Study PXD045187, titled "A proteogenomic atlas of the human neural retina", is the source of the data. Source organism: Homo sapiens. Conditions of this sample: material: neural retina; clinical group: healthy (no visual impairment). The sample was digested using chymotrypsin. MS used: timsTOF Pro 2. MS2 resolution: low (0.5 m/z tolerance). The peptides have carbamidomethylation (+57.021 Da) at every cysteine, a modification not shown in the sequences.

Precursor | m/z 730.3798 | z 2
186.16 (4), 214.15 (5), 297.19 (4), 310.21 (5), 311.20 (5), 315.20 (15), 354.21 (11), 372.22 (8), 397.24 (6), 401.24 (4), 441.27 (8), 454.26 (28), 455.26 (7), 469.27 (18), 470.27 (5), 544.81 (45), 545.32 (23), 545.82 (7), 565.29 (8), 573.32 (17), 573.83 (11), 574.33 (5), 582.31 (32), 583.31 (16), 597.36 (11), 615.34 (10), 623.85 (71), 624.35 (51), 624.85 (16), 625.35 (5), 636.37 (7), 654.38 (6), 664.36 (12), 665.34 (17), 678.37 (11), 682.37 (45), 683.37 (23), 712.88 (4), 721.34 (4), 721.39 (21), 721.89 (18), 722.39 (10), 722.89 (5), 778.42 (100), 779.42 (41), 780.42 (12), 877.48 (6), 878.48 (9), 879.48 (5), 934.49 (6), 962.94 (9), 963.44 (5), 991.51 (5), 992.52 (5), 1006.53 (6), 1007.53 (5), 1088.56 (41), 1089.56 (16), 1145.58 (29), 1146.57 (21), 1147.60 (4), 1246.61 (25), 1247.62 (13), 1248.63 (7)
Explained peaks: {"778.42": "y7", "623.85": "y13++", "544.81": "y11++", "682.37": "b8", "1088.56": "y11", "582.31": "y5", "1145.58": "y12", "454.26": "y4", "1246.61": "y13", "683.37": "b8 13C", "1146.57": "y12 13C", "721.39": "parent-H2O++", "469.27": "b5", "573.32": "y12++", "665.34": "b8-NH3", "1089.56": "y11 13C", "583.31": "b7", "315.20": "b3", "1247.62": "y13 13C", "664.36": "b8-H2O or y6-NH3", "354.21": "b4-H2O", "878.48": "b10", "565.29": "b7-H2O or y5-NH3", "372.22": "b4", "441.27": "a5", "455.26": "y4 13C", "1006.53": "b11", "877.48": "y8", "934.49": "y9", "397.24": "y3", "654.38": "a8", "879.48": "b10 13C", "310.21": "y2", "991.51": "y10", "470.27": "b5 13C", "1007.53": "b11 13C", "214.15": "b2", "186.16": "a2", "297.19": "b3-H2O"}
Candidates:
1. NVTGPGGVPVQGSKY [99%]
Modifications: none; Matched intensity: 71%; From protein: Y-box-binding protein 1 (YBX1, P67809); Position in protein: 124-138; Taxon: Homo sapiens